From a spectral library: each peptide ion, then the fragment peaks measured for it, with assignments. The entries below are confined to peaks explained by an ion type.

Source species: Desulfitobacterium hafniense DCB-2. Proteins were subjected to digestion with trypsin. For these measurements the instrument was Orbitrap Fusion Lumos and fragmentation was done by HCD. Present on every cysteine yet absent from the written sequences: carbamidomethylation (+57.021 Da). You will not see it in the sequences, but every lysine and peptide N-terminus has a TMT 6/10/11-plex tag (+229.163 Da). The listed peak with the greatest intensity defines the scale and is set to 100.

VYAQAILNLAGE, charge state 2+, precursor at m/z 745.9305
101.072 (rel. 1) immonium Q,
148.062 (rel. 3) y1+,
157.135 (rel. 3) internal AI-CO,
185.130 (rel. 2) internal AI,
187.073 (rel. 1) y2-H2O+,
199.182 (rel. 1) internal IL-CO,
200.141 (rel. 5) internal LN-CO,
205.084 (rel. 5) y2+,
227.177 (rel. 1) internal IL,
228.136 (rel. 14) internal LN,
230.172 (rel. 4) intact tag,
276.122 (rel. 2) y3+,
299.174 (rel. 2) internal NLA,
301.246 (rel. 3) a1+,
329.242 (rel. 8) b1+,
341.221 (rel. 4) internal ILN,
492.307 (rel. 11) b2+,
535.349 (rel. 2) a3+,
563.344 (rel. 17) b3+,
663.409 (rel. 5) a4+,
691.404 (rel. 46) b4+,
734.447 (rel. 6) a5+,
762.441 (rel. 100) b5+,
847.531 (rel. 5) a6+,
858.499 (rel. 1) b6-NH3+,
875.526 (rel. 45) b6+,
988.611 (rel. 11) b7+,
1074.660 (rel. 1) a8+,
1102.655 (rel. 10) b8+
Conf.: almost certain

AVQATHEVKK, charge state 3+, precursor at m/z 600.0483
110.072 (rel. 19) immonium H,
230.171 (rel. 100) intact tag,
273.213 (rel. 14) a1+,
301.209 (rel. 30) b1+,
372.282 (rel. 7) a2+,
376.278 (rel. 42) y1+,
400.278 (rel. 29) b2+,
416.807 (rel. 21) y3++,
481.328 (rel. 14) y4++,
528.338 (rel. 26) b3+,
549.858 (rel. 13) y5++,
550.360 (rel. 15) y5++ isotope,
635.901 (rel. 9) y7++,
699.929 (rel. 8) y8++,
700.425 (rel. 33) b5+,
733.539 (rel. 20) y2+,
832.608 (rel. 13) y3+,
837.489 (rel. 7) b6+,
961.649 (rel. 16) y4+,
966.528 (rel. 10) b7+,
967.529 (rel. 11) b7+ isotope,
1098.710 (rel. 11) y5+,
1199.758 (rel. 8) y6+
Conf.: almost certain

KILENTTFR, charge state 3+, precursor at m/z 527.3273
112.088 (rel. 6) immonium R-NH3,
120.082 (rel. 41) immonium F,
158.094 (rel. 21) y1-NH3+,
175.120 (rel. 69) y1+,
230.172 (rel. 100) intact tag,
294.220 (rel. 37) b1++,
305.163 (rel. 19) y2-NH3+,
322.190 (rel. 10) y2+,
350.763 (rel. 26) b2++,
406.211 (rel. 6) y3-NH3+,
407.305 (rel. 26) b3++,
423.238 (rel. 8) y3+,
471.827 (rel. 41) b4++,
521.325 (rel. 5) precursor-H2O+++,
524.287 (rel. 8) y4+,
570.367 (rel. 15) b6-H2O++,
579.373 (rel. 23) b6++,
587.433 (rel. 8) b1+,
620.892 (rel. 14) b7-H2O++,
621.303 (rel. 6) y5-NH3+,
629.897 (rel. 14) b7++,
638.330 (rel. 28) y5+,
767.373 (rel. 26) y6+,
880.458 (rel. 32) y7+,
993.543 (rel. 34) y8+
Conf.: almost certain

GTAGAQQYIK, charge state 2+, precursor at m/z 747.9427
101.071 (rel. 5) immonium Q,
136.076 (rel. 10) immonium Y,
200.104 (rel. 5) internal AQ,
212.104 (rel. 2) internal TAG-H2O,
230.115 (rel. 3) internal TAG,
230.171 (rel. 100) intact tag,
257.126 (rel. 11) internal QQ,
259.198 (rel. 8) a1+,
287.193 (rel. 19) b1+,
292.130 (rel. 3) internal QY,
328.163 (rel. 6) internal AQQ,
360.246 (rel. 26) a2+,
370.230 (rel. 3) b2-H2O+,
376.278 (rel. 53) y1+,
385.184 (rel. 3) internal GAQQ,
388.242 (rel. 34) b2+,
405.215 (rel. 3) internal QYI,
420.190 (rel. 4) internal QQY,
431.284 (rel. 17) a3+,
459.279 (rel. 30) b3+,
488.306 (rel. 5) a4+,
489.363 (rel. 26) y2+,
516.301 (rel. 54) b4+,
559.343 (rel. 32) a5+,
587.338 (rel. 36) b5+,
652.427 (rel. 23) y3+,
687.402 (rel. 16) a6+,
697.388 (rel. 2) b6-H2O+,
715.397 (rel. 46) b6+,
762.472 (rel. 2) y4-H2O+,
763.459 (rel. 7) y4-NH3+,
780.486 (rel. 12) y4+,
815.461 (rel. 15) a7+,
825.445 (rel. 3) b7-H2O+,
826.430 (rel. 3) b7-NH3+,
843.456 (rel. 52) b7+,
891.518 (rel. 5) y5-NH3+,
908.543 (rel. 7) y5+,
978.524 (rel. 16) a8+,
979.589 (rel. 2) y6+,
989.493 (rel. 2) b8-NH3+,
1006.519 (rel. 23) b8+,
1019.574 (rel. 2) y7-NH3+,
1036.603 (rel. 9) y7+,
1091.614 (rel. 4) a9+,
1107.639 (rel. 7) y8+,
1119.602 (rel. 8) b9+,
1208.694 (rel. 3) y9+
Conf.: almost certain

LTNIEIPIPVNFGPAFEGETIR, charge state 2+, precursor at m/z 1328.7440
158.094 (rel. 2) y1-NH3+,
169.099 (rel. 2) internal PA,
169.135 (rel. 5) internal PV-CO,
175.120 (rel. 11) y1+,
183.151 (rel. 4) internal IP-CO,
187.146 (rel. 2) internal TI-CO,
197.130 (rel. 3) internal PV,
211.146 (rel. 3) internal IP,
215.141 (rel. 2) internal TI,
216.100 (rel. 4) internal TN,
226.121 (rel. 1) internal GPA,
230.172 (rel. 40) intact tag,
243.136 (rel. 2) internal IE,
262.121 (rel. 1) internal NF,
271.179 (rel. 2) y2-NH3+,
277.121 (rel. 2) internal FE,
288.122 (rel. 2) internal GET,
288.206 (rel. 3) y2+,
311.174 (rel. 9) internal PVN,
315.262 (rel. 17) a1+,
316.168 (rel. 2) internal PAF,
329.185 (rel. 2) internal TNI,
343.258 (rel. 26) b1+,
357.180 (rel. 1) internal NIE,
372.227 (rel. 1) y3-NH3+,
373.191 (rel. 1) internal FGPA,
389.254 (rel. 8) y3+,
416.311 (rel. 4) a2+,
426.296 (rel. 2) b2-H2O+,
444.306 (rel. 19) b2+,
445.212 (rel. 2) internal PAFE,
458.244 (rel. 2) internal PVNF,
502.234 (rel. 2) internal PAFEG,
515.266 (rel. 2) internal PVNFG,
518.298 (rel. 1) y4+,
530.355 (rel. 10) a3+,
540.340 (rel. 5) b3-H2O+,
558.350 (rel. 56) b3+,
575.320 (rel. 20) y5+,
631.278 (rel. 2) internal PAFEGE,
643.440 (rel. 26) a4+,
671.435 (rel. 33) b4+,
704.364 (rel. 3) y6+,
772.484 (rel. 22) a5+,
782.468 (rel. 2) b5-H2O+,
783.454 (rel. 5) b5-NH3+,
800.479 (rel. 100) b5+,
851.433 (rel. 3) y7+,
885.568 (rel. 8) a6+,
895.552 (rel. 1) b6-H2O+,
896.543 (rel. 1) b6-NH3+,
913.564 (rel. 27) b6+,
1002.500 (rel. 2) y9-NH3+,
1010.617 (rel. 5) b7+,
1019.524 (rel. 6) y9+,
1059.522 (rel. 3) y10-NH3+,
1076.546 (rel. 8) y10+,
1095.708 (rel. 1) a8+,
1123.702 (rel. 5) b8+,
1223.615 (rel. 4) y11+,
1320.631 (rel. 2) y12-NH3+,
1321.635 (rel. 2) y12-NH3+ isotope,
1337.658 (rel. 4) y12+,
1516.762 (rel. 2) y14-NH3+,
1533.781 (rel. 14) y14+,
1534.783 (rel. 21) y14+ isotope,
1646.865 (rel. 1) y15+,
1647.868 (rel. 2) y15+ isotope,
1726.903 (rel. 2) y16-NH3+,
1743.918 (rel. 14) y16+,
1857.004 (rel. 1) y17+
Conf.: almost certain